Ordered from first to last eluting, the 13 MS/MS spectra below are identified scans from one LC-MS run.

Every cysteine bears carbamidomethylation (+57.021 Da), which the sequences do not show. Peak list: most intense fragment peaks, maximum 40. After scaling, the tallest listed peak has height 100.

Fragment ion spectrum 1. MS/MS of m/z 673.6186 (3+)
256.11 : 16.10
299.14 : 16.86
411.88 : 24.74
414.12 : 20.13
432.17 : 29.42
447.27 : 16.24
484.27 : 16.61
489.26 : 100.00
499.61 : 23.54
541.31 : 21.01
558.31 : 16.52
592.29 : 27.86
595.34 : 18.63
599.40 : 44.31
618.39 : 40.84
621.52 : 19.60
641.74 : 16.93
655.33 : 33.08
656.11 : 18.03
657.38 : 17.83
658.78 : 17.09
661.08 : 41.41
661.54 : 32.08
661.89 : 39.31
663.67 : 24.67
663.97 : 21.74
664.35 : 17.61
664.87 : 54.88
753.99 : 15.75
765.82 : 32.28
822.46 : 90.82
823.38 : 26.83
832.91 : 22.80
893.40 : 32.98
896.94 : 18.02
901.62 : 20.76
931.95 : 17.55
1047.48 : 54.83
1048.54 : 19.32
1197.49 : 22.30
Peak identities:
- y4, 432.17
- y5, 489.26
- y6, 618.39
- y8, 822.46
- y8++, 411.88
- y9, 893.40
- y9++, 447.27
- b11, 1197.49
- b11++, 599.40
- b14++, 765.82
- y7-H2O, 657.38
- b12-H2O++, 663.97
- y8 M+1, 823.38
Leading candidate: GFETHGSSCYAFGEGPSTK
Probability correct: 90%
Chemical formula: C87H123N23O31S
Precursor error: -6.7 ppm
Backbone bonds with an ion: 5 of 18
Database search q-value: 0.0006
Organism: Prymnesium parvum
Residues the ladder does not order: G1-Y10, F12-G13, P16-K19

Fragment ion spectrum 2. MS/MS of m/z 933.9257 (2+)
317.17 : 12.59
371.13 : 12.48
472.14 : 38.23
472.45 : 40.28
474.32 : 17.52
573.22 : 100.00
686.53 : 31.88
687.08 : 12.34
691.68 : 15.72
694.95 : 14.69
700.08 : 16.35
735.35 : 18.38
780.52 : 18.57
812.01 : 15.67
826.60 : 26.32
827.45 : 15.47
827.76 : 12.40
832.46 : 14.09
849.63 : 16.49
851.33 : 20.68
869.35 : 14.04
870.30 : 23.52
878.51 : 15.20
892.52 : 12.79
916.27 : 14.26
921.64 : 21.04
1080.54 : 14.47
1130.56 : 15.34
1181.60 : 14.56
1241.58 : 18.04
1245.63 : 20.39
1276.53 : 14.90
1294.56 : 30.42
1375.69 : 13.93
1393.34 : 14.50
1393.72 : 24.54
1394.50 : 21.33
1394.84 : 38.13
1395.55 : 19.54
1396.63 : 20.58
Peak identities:
- y4, 472.45
- y5, 573.22
- y6, 686.53
- y7, 849.63
- y9, 1080.54
- y12, 1393.72
- b5, 474.32
- b12, 1294.56
- y7-NH3, 832.46
- y12-H2O, 1375.69
- b12-H2O, 1276.53
- y10 or b11, 1181.60
Leading candidate: LASSDPDTCAYITPAER
Probability correct: 90%
Chemical formula: C78H123N21O30S
Precursor error: -5.2 ppm
Backbone bonds with an ion: 6 of 16
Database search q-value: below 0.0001
Organism: Prymnesium parvum
Residues the ladder does not order: L1-D5, P6-T8, C9-A10, P14-R17

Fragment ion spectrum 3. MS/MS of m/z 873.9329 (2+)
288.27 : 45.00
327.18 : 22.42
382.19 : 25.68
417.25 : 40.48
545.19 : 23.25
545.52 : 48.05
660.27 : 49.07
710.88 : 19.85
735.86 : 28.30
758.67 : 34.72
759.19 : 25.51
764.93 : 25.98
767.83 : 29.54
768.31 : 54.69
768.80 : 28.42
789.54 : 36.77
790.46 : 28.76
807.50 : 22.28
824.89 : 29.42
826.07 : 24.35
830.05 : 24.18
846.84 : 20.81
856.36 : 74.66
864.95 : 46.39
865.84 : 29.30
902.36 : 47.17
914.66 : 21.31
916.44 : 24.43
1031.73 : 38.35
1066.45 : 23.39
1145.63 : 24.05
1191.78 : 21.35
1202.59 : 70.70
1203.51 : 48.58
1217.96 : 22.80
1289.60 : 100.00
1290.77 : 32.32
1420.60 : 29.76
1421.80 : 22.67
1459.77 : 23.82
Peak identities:
- y2, 288.27
- y3, 417.25
- y5, 660.27
- y6, 789.54
- y7, 902.36
- y8, 1031.73
- y9, 1145.63
- y10, 1202.59
- y11, 1289.60
- y12, 1420.60
- y12++, 710.88
- y13++, 768.31
- y14++, 824.89
- b3, 327.18
- b13, 1459.77
- b5 or y4, 545.19
- precursor-H2O++, 864.95
- y10 M+1, 1203.51
- y11 M+1, 1290.77
- y12 M+1, 1421.80
Leading candidate: VLNMSGNEIEDKELR
Probability correct: 99%
Chemical formula: C72H123N21O27S
Precursor error: -6.0 ppm
Backbone bonds with an ion: 12 of 14
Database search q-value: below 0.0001
Organism: Prymnesium parvum
Residues the ladder does not order: D11-K12, L14-R15

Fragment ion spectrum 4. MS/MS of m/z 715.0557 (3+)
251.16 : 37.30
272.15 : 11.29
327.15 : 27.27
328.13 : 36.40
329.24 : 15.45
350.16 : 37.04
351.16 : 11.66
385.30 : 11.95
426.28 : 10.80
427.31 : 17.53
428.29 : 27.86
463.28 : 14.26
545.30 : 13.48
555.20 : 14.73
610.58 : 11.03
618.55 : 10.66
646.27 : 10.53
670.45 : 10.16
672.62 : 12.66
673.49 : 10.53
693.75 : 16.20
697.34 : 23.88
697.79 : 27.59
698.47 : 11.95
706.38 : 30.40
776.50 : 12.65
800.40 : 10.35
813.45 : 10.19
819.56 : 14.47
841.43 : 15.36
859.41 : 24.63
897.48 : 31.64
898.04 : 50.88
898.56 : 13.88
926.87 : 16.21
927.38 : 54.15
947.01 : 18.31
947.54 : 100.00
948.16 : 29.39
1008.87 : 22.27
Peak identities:
- y5, 545.30
- y9, 927.38
- y15++, 776.50
- y16++, 841.43
- y18++, 947.01
- b2, 251.16
- b3, 350.16
- b4, 463.28
- b7, 819.56
- b15++, 800.40
- y17++ or b17++, 897.48
Leading candidate: LHVIEVQPGSRPEGVPPFGK
Probability correct: 90%
Chemical formula: C98H155N27O27
Precursor error: -6.2 ppm
Backbone bonds with an ion: 7 of 19
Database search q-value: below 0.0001
Organism: Prymnesium parvum
Residues the ladder does not order: L1-H2, V6-Q7, P8-R11, P12-V15, P16-K20

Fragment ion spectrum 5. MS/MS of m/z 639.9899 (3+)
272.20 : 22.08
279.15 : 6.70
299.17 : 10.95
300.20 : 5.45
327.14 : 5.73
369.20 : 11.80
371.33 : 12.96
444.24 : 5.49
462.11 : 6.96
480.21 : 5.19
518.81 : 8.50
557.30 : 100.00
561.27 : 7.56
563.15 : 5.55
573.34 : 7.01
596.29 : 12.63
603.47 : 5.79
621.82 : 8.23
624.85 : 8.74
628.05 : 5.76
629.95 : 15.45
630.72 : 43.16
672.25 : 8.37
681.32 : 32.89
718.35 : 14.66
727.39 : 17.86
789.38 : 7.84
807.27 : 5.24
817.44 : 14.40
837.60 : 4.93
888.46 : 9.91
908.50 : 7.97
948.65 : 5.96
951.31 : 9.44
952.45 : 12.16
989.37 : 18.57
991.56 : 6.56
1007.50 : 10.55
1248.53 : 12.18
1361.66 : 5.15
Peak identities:
- y6, 557.30
- y6++, 279.15
- y8, 727.39
- y20++, 888.46
- b9, 718.35
- b10, 789.38
- b14++, 596.29
- b15, 1248.53
- b15++, 624.85
- b16, 1361.66
- b16++, 681.32
- b16-H2O++, 672.25
Leading candidate: AATSGGTATASPFAGLPAANGK
Probability correct: 90%
Chemical formula: C82H132N24O29
Precursor error: -5.9 ppm
Backbone bonds with an ion: 6 of 21
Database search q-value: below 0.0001
Organism: Prymnesium parvum
Residues the ladder does not order: T3-T9, S11-A14, P17-K22

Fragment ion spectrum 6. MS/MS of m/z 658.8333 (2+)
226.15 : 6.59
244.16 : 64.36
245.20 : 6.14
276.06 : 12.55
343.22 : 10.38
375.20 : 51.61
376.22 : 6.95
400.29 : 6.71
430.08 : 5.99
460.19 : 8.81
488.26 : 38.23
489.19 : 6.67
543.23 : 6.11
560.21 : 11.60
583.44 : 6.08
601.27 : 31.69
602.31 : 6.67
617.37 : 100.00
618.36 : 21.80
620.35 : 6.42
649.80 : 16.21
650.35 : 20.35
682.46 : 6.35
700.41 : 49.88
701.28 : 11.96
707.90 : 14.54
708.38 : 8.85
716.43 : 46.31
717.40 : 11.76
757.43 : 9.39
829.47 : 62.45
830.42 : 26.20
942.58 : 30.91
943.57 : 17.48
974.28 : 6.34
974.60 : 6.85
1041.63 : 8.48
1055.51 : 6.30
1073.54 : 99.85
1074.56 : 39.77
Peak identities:
- y2, 244.16
- y3, 343.22
- y4, 400.29
- y5, 560.21
- y6, 617.37
- y7, 716.43
- y8, 829.47
- y9, 942.58
- y10, 1041.63
- b2, 276.06
- b3, 375.20
- b4, 488.26
- b5, 601.27
- b6, 700.41
- b7, 757.43
- b9, 974.60
- b10, 1073.54
- y2-H2O, 226.15
- y5-NH3, 543.23
- b5-H2O, 583.44
- b6-H2O, 682.46
- b10-H2O, 1055.51
- a4, 460.19
- precursor-H2O++, 649.80
- b3 M+1, 376.22
- b4 M+1, 489.19
- b5 M+1, 602.31
- y6 M+1, 618.36
- b6 M+1, 701.28
- y7 M+1, 717.40
- y8 M+1, 830.42
- y9 M+1, 943.57
- b10 M+1, 1074.56
Leading candidate: CDVILVGCGVPK
Probability correct: 99%
Chemical formula: C56H97N15O17S2
Precursor error: -8.2 ppm
Backbone bonds with an ion: 9 of 11
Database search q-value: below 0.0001
Organism: Prymnesium parvum
Residues the ladder does not order: C1-D2, P11-K12

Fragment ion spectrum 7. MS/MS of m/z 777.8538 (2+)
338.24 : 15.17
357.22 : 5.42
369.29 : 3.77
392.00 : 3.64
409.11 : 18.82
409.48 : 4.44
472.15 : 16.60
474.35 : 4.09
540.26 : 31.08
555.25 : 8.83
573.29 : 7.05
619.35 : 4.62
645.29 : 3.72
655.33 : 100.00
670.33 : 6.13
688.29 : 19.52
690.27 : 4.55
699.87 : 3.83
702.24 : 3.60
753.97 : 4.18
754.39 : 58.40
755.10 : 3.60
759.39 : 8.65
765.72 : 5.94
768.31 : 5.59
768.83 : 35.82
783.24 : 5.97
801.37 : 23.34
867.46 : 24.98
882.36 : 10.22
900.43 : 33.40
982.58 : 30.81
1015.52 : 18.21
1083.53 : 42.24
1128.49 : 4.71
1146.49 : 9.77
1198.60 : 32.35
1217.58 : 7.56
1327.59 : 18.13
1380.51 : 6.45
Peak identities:
- y2, 338.24
- y3, 409.11
- y4, 540.26
- y5, 655.33
- y6, 754.39
- y7, 867.46
- y8, 982.58
- y9, 1083.53
- y10, 1198.60
- y11, 1327.59
- y12++, 699.87
- b4, 357.22
- b5, 472.15
- b6, 573.29
- b7, 688.29
- b8, 801.37
- b9, 900.43
- b10, 1015.52
- b11, 1146.49
- b12, 1217.58
- b6-H2O, 555.25
- b7-H2O, 670.33
- b8-H2O, 783.24
- b9-H2O, 882.36
- b11-H2O, 1128.49
- precursor-H2O++, 768.83
Leading candidate: VGAEDTDLVDMAYR
Probability correct: 99%
Chemical formula: C65H103N17O25S
Precursor error: -6.5 ppm
Backbone bonds with an ion: 11 of 13
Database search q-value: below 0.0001
Organism: Prymnesium parvum
Residues the ladder does not order: V1-G2, Y13-R14

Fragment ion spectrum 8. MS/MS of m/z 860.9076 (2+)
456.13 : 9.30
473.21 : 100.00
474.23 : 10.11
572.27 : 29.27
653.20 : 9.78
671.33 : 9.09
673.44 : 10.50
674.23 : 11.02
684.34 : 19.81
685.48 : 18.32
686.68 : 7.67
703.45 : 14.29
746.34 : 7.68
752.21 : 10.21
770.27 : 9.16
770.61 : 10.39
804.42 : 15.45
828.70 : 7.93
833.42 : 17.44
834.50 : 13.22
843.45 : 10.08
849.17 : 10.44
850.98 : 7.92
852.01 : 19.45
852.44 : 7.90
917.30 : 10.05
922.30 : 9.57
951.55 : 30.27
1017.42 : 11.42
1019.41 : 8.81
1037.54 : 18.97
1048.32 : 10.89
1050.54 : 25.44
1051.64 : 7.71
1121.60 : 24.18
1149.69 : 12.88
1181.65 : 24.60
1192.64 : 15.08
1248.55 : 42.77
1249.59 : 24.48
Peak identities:
- y4, 473.21
- y6, 703.45
- y7, 804.42
- y8, 951.55
- y9, 1050.54
- y10, 1121.60
- y11, 1192.64
- b8, 671.33
- b9, 770.27
- b10, 917.30
- b12, 1149.69
- b13, 1248.55
- b8-H2O, 653.20
- y5 or a7, 572.27
- precursor-H2O++, 852.01
- y4 M+1, 474.23
- y9 M+1, 1051.64
- b13 M+1, 1249.59
Leading candidate: EAAEGAAAVFTMVPNDK
Probability correct: 99%
Chemical formula: C74H117N19O26S
Precursor error: -7.6 ppm
Backbone bonds with an ion: 8 of 16
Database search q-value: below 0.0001
Organism: Prymnesium parvum
Residues the ladder does not order: E1-A6, P14-K17

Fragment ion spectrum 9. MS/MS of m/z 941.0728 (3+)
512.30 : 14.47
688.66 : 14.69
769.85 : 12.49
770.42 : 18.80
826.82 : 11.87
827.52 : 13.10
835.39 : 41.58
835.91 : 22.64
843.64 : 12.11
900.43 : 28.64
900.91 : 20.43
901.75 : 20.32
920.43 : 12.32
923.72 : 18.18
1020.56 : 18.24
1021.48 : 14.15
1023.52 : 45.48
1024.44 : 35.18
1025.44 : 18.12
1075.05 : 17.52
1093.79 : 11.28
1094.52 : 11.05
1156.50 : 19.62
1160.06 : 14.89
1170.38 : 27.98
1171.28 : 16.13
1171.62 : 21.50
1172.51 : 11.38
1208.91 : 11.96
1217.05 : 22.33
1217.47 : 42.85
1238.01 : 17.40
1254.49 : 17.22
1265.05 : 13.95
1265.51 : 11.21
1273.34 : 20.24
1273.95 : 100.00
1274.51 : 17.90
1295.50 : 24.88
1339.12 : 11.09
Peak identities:
- y4, 512.30
- y8, 1023.52
- y9, 1170.38
- y17++, 1093.79
- y20++, 1273.34
- b8, 1020.56
- b11++, 688.66
- b12++, 769.85
- b13++, 826.82
- y10-H2O, 1265.51
- b8 M+1, 1021.48
- y8 M+1, 1024.44
- y9 M+1, 1171.28
Leading candidate: IYIDMNNRPEEYLM[Oxidation]SNM[Oxidation]YYDSK
Probability correct: 90%
Chemical formula: C122H181N29O42S3
Precursor error: -4.1 ppm
Backbone bonds with an ion: 8 of 21
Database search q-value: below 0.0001
Organism: Prymnesium parvum
Residues the ladder does not order: I1-Y2, I3-M5, N6-R8, P9-E11, S15-Y18, Y19-K22

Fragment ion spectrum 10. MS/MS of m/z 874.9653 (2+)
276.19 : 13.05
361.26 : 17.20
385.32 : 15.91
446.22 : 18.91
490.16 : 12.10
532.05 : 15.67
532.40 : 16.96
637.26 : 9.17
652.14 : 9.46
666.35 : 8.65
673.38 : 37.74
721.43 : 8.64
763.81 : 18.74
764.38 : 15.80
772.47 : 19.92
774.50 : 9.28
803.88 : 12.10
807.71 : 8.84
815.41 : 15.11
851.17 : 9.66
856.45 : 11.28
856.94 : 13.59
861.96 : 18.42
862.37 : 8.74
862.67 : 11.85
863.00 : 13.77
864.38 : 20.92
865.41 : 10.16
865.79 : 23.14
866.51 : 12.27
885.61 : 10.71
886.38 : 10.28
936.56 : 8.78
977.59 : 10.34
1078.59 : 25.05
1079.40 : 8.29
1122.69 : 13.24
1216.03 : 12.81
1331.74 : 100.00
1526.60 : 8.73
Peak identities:
- y4, 446.22
- y6, 673.38
- y7, 772.47
- y8, 885.61
- y12, 1331.74
- y12++, 666.35
- y14++, 803.88
- b8, 864.38
- b9, 977.59
- y13-H2O++, 721.43
- precursor-H2O++, 865.79
- b8 M+1, 865.41
Leading candidate: AAFQPYGEIVNITVAR
Probability correct: 90%
Chemical formula: C80H125N21O23
Precursor error: -5.5 ppm
Backbone bonds with an ion: 6 of 15
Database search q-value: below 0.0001
Organism: Prymnesium parvum
Residues the ladder does not order: F3-Q4, P5-E8, N11-I12, T13-R16

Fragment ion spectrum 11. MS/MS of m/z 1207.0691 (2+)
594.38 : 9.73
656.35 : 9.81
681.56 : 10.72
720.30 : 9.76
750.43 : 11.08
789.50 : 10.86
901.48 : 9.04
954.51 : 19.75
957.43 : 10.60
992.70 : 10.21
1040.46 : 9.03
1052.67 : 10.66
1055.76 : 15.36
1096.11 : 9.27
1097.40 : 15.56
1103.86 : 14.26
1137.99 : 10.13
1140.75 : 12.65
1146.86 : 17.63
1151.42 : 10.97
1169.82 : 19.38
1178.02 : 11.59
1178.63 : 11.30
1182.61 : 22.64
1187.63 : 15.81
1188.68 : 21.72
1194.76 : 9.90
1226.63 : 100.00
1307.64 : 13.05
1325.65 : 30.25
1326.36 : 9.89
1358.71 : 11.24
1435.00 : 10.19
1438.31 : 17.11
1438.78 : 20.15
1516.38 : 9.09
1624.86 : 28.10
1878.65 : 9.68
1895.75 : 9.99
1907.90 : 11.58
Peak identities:
- y7, 681.56
- y9, 954.51
- y12, 1226.63
- y13, 1325.65
- y14, 1438.78
- y16, 1624.86
- y19, 1907.90
- b8, 789.50
- b12, 1187.63
- b14, 1358.71
- y13-H2O, 1307.64
- b7-H2O, 656.35
- b10-H2O, 957.43
Leading candidate: SVGFDPADSVIVGNTCLYGATGGR
Probability correct: 90%
Chemical formula: C103H161N29O36S
Precursor error: -5.9 ppm
Backbone bonds with an ion: 8 of 23
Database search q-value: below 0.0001
Organism: Prymnesium parvum
Residues the ladder does not order: S1-D5, P6-D8, S9-V10, G13-N14, C16-L17, Y18-R24

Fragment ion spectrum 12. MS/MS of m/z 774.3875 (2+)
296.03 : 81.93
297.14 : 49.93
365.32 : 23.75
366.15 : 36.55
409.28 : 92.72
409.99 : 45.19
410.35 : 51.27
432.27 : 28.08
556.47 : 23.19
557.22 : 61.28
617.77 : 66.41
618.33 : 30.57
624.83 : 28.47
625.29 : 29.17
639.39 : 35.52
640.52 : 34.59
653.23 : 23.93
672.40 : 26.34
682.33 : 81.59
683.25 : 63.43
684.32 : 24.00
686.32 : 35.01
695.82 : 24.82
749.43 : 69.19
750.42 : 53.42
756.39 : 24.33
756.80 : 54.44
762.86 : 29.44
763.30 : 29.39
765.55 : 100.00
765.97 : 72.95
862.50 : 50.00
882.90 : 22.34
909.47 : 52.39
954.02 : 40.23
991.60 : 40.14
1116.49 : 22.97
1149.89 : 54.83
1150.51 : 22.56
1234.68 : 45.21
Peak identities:
- y4, 432.27
- y7, 749.43
- y8, 862.50
- y9, 991.60
- y11++, 625.29
- b4, 557.22
- b5, 686.32
- b9, 1116.49
- y12-H2O++, 672.40
- precursor-H2O++, 765.55
Leading candidate: WLQEELGM[Oxidation]LDIGK
Probability correct: 90%
Chemical formula: C69H110N16O22S
Precursor error: -6.3 ppm
Backbone bonds with an ion: 5 of 12
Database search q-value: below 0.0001
Organism: Prymnesium parvum
Residues the ladder does not order: W1-L2, Q3-E4, G7-L9, D10-K13

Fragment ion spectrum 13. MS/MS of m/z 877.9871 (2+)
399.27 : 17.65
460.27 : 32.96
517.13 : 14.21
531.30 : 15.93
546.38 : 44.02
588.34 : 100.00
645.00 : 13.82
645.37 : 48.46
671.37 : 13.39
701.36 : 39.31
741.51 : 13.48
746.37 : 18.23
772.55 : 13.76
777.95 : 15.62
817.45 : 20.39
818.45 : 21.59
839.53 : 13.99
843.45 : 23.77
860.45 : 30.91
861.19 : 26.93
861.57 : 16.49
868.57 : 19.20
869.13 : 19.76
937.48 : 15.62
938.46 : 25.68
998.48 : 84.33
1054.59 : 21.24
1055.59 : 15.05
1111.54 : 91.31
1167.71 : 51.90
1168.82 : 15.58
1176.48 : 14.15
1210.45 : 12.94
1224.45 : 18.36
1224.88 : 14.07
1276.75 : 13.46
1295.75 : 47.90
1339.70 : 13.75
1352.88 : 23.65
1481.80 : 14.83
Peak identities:
- y4, 460.27
- y5, 531.30
- y6, 588.34
- y7, 701.36
- y8, 772.55
- y9, 843.45
- b7, 671.37
- b11, 1054.59
- b12, 1167.71
- b14, 1295.75
- b15, 1352.88
- precursor-H2O++, 869.13
- b11 M+1, 1055.59
- b12 M+1, 1168.82
Leading candidate: ASQSLALLQAALGAGQQK
Probability correct: 90%
Chemical formula: C75H131N23O25
Precursor error: -5.1 ppm
Backbone bonds with an ion: 8 of 17
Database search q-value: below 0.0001
Organism: Prymnesium parvum
Residues the ladder does not order: A1-L7, L8-Q9, Q16-K18

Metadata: The origin of the sample is Prymnesium parvum. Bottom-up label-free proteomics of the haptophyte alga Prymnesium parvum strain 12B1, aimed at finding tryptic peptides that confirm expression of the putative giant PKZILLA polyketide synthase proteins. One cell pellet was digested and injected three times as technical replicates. Sample details: strain: 12B1; material: lyophilized cell pellet; extract: tryptic peptides (urea/SDS lysate). Proteolysis: trypsin. MS instrument: Orbitrap Fusion | fragmentation: CID. Fragment masses are of low resolution, good to about 0.5 m/z.